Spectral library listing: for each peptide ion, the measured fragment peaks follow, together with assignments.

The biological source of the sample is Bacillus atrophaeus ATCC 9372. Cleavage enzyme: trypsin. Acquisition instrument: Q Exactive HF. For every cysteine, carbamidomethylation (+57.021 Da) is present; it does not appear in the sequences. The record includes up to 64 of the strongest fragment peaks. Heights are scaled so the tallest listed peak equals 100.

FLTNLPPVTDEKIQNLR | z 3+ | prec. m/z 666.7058
[147.1122,2]
[159.0905,1]
[167.0541,1]
[169.1326,2] (PV-CO internal)
[175.1182,3] (y1)
[183.1490,2]
[197.1289,2] (PV internal)
[201.1228,3] (VT internal)
[205.0957,2]
[215.1389,1] (LT internal)
[216.0973,11] (TN internal)
[225.0425,1]
[233.1643,24] (a2)
[260.1069,1]
[261.1588,10] (b2)
[283.1419,2]
[294.1795,3] (PPV internal)
[296.1060,1]
[303.4644,2]
[311.1718,2] (LTN-H2O internal)
[329.1801,4] (LTN internal)
[329.2208,1]
[341.0160,2]
[355.0692,4]
[359.0271,11]
[362.2076,2] (b3)
[429.0884,2]
[431.2241,2]
[458.2405,2] (b4-H2O)
[459.2201,1] (b4-NH3)
[470.5941,3]
[476.2466,2] (b4)
[510.2550,3] (PPVTD internal)
[530.3013,3] (y4)
[543.3265,2]
[544.3131,2]
[558.8044,2] (y9++)
[559.2955,1]
[571.3209,2] (b5-H2O)
[589.3317,2] (b5)
[608.3380,2] (y10++)
[643.3842,4] (y5)
[656.8621,18] (y11++)
[683.3642,1]
[696.3781,4] (y12-H2O++)
[697.3809,4]
[705.3890,100] (y12++)
[761.9341,3] (y13++)
[771.4789,3] (y6)
[774.4095,1]
[819.4383,4]
[828.4366,1]
[841.4183,1]
[860.9545,1] (y15-NH3++)
[869.4650,3] (y15++)
[869.9703,4] (y15++ isotope)
[889.4410,1]
[900.5169,4] (y7)
[1015.5472,5] (y8)
[1116.6052,7] (y9)
[1117.5907,4]
[1215.6559,2] (y10)
[1312.7203,10] (y11)
[1409.7649,8] (y12)
Conf.: 0.99

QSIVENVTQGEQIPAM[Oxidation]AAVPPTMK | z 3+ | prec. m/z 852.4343
[187.0708,4] (GE internal)
[216.0974,4] (b2)
[230.1135,3] (y4-NH3++)
[290.1154,3] (AM[Oxidation]A internal)
[311.1705,4] (b3-H2O)
[315.1285,8] (QGE internal)
[316.1320,15] (PAM[Oxidation] internal)
[329.1809,4] (b3)
[343.1611,2] (VEN internal)
[383.2291,4]
[387.1680,9] (PAM[Oxidation]A internal)
[394.2082,4]
[411.2246,4] (b4-NH3)
[416.1775,4] (TQGE internal)
[443.1848,3] (QGEQ internal)
[445.2105,7]
[458.2044,15] (PAM[Oxidation]AA internal)
[476.2524,5] (y4)
[493.2758,4]
[528.7690,4]
[529.2783,5]
[533.2886,3] (y11-CH4SO++)
[540.2665,3] (b5-NH3)
[544.2340,7]
[555.2945,5] (y5-H2O)
[556.2864,3] (y5-NH3)
[557.2760,15] (PAM[Oxidation]AAV internal)
[565.2902,22] (y11++)
[573.3049,100] (y5)
[575.3038,6]
[639.3074,3]
[653.3184,2] (b6-H2O)
[654.3140,3] (b6-NH3)
[657.3187,3]
[671.3329,4] (b6)
[672.3733,10] (y6)
[743.4111,9] (y7)
[752.3892,4] (b7-H2O)
[753.3784,16] (b7-NH3)
[758.3362,2]
[770.3992,5] (b7)
[814.4503,9] (y8)
[854.4130,3] (b8-NH3)
[871.4418,5] (b8)
[885.4110,3]
[897.4852,2] (y9-CH4SO)
[961.4770,5] (y9)
[965.4518,2]
[981.4874,4] (b9-H2O)
[982.4792,5] (b9-NH3)
[999.4985,5] (b9)
[1032.4969,4]
[1039.5066,3] (b10-NH3)
[1056.5179,2] (b10)
[1065.5735,13] (y11-CH4SO)
[1129.5710,37] (y11)
[1185.5680,4] (b11)
[1295.6019,4] (b12-H2O)
[1296.5856,4] (b12-NH3)
[1297.6093,3]
[1313.6077,7]
[1408.6947,3] (b13-H2O)
[1409.6838,3] (b13-NH3)
[1426.7123,7] (b13)
Conf.: 0.99

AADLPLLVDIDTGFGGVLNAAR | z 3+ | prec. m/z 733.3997
[171.1492,2]
[175.1183,5] (y1)
[179.1055,2]
[183.1485,6]
[185.1643,2]
[186.1234,2]
[196.2050,4]
[201.1223,6]
[203.1791,16]
[205.0974,2]
[211.1443,7]
[213.1583,3]
[221.1893,33]
[229.1181,3]
[238.2157,100]
[246.1552,3] (y2)
[256.2262,30]
[258.1076,29] (b3)
[270.3149,23]
[300.1566,2] (ADL internal)
[303.4676,3]
[317.1911,3] (y3)
[324.2277,9] (LPL internal)
[326.1692,4] (DLP internal)
[328.1852,3] (LVD internal)
[343.1960,6] (a4)
[344.1449,3] (DID internal)
[371.1896,4] (b4)
[404.2113,2]
[423.2932,5] (PLLV internal)
[431.2352,13] (y4)
[439.2539,3] (DLPL internal)
[458.3993,11]
[468.2444,2] (b5)
[475.2491,2]
[476.4054,4]
[494.4173,9]
[538.3197,8] (PLLVD internal)
[544.3181,25] (y5)
[553.3315,2] (a6)
[581.3239,4] (b6)
[588.3241,2]
[643.3855,5] (y6)
[651.4083,3] (PLLVDI internal)
[680.3901,2]
[694.4077,5] (b7)
[700.4091,16] (y7)
[757.4290,42] (y8)
[766.4243,4]
[793.4721,5] (b8)
[848.4758,2]
[904.4967,10] (y9)
[906.4840,2]
[908.5031,3] (b9)
[961.5199,14] (y10)
[977.5312,3]
[1062.5613,7] (y11)
[1159.5916,2] (y12-H2O)
[1177.5885,10] (y12)
[1290.6554,2] (y13)
[1388.6919,2] (y14-NH3)
[1405.6851,4] (y14)
[1406.7134,2]
[1505.7765,3]
Conf.: 0.99

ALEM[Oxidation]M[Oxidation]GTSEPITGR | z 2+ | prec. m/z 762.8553
[129.1023,17]
[157.1330,23] (a2)
[175.1187,27] (y1)
[185.1282,23] (b2)
[185.4156,12]
[189.2032,12]
[232.1395,19] (y2)
[259.0750,20]
[266.8910,14]
[279.9274,11]
[288.2026,46]
[333.1880,32] (y3)
[426.2415,12]
[543.3239,100] (y5)
[759.3941,41] (y7)
[860.4426,17] (y8)
[861.4245,15]
[917.4730,59] (y9)
[918.4639,18]
[953.9903,15]
[1000.5064,18] (y10-CH4SO)
[1064.4979,22] (y10)
[1212.4893,15]
Conf.: 0.99